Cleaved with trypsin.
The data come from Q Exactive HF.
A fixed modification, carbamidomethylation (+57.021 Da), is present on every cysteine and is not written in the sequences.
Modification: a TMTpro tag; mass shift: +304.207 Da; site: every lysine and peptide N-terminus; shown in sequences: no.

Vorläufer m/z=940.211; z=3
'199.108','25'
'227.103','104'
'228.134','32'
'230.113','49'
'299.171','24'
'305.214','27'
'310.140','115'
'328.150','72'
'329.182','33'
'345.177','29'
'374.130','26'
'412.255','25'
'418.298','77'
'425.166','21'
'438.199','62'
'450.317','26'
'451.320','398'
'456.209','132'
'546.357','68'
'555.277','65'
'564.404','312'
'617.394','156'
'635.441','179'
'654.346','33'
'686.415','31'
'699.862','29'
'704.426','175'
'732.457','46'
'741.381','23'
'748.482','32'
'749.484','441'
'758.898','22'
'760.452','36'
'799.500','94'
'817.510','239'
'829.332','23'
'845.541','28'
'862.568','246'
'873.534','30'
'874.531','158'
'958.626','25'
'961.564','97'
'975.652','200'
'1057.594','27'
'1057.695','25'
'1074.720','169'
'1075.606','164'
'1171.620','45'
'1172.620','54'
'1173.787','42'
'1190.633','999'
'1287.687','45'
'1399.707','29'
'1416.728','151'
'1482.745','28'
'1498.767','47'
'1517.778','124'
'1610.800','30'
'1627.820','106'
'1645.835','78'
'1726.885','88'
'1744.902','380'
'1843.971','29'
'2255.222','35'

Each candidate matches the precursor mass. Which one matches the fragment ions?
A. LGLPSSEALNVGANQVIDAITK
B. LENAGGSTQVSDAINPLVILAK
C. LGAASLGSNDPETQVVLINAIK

Option C, LGAASLGSNDPETQVVLINAIK. Looking at matched b and y ions, we get 2 for A, 3 for B and 24 for C.

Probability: 99%
Ion assignments:
m/z 451.320: y1
m/z 564.404: y2
m/z 635.441: y3
m/z 749.484: y4
m/z 862.568: y5
m/z 975.652: y6
m/z 1074.720: y7
m/z 1173.787: y8
m/z 418.298: b1
m/z 546.357: b3
m/z 617.394: b4
m/z 704.426: b5
m/z 817.510: b6
m/z 874.531: b7
m/z 961.564: b8
m/z 1075.606: b9
m/z 1190.633: b10
m/z 1287.687: b11
m/z 1416.728: b12
m/z 1517.778: b13
m/z 1645.835: b14
m/z 1744.902: b15
m/z 1843.971: b16
m/z 2255.222: b20
m/z 732.457: y4-17
m/z 845.541: y5-17
m/z 958.626: y6-17
m/z 1057.695: y7-17
m/z 686.415: b5-18
m/z 799.500: b6-18
m/z 1057.594: b9-18
m/z 1172.620: b10-18
m/z 1399.707: b12-17
m/z 1627.820: b14-18
m/z 1726.885: b15-18
m/z 199.108: internal PE-28
m/z 227.103: internal PE
m/z 228.134: internal QV
m/z 230.113: internal TQ
m/z 299.171: internal INA
m/z 310.140: internal PET-18
m/z 328.150: internal PET
m/z 329.182: internal TQV
m/z 345.177: internal SLGS
m/z 374.130: internal GSND
m/z 412.255: internal LINA
m/z 456.209: internal PETQ
m/z 555.277: internal PETQV
m/z 654.346: internal PETQVV
m/z 305.214: tag ion